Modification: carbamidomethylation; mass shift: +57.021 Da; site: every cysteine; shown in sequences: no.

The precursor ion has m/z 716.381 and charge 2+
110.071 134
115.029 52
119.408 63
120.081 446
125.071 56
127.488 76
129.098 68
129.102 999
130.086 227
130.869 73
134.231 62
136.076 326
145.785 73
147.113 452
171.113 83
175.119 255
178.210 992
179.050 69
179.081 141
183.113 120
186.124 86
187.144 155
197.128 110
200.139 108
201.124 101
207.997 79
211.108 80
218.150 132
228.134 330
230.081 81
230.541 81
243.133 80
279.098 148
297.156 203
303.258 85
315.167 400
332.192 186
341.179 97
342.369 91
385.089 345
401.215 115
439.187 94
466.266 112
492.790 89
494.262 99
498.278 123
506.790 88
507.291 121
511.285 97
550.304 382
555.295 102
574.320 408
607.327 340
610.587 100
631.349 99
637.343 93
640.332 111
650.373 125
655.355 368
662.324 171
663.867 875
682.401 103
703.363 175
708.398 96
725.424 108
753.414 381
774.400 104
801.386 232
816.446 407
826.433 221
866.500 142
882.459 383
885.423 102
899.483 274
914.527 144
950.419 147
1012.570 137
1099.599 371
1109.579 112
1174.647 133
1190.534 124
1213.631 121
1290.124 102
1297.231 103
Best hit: no peptide assigned

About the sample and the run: The analysed material came from Borreliella burgdorferi. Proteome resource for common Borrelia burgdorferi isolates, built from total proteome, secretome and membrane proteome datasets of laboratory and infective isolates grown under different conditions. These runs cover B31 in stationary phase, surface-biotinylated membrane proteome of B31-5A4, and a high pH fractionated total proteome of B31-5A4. Experimental condition: run type: fraction series; strain: B31-5A4; extract: total proteome, high pH reversed-phase fractionation; fraction: fraction 4.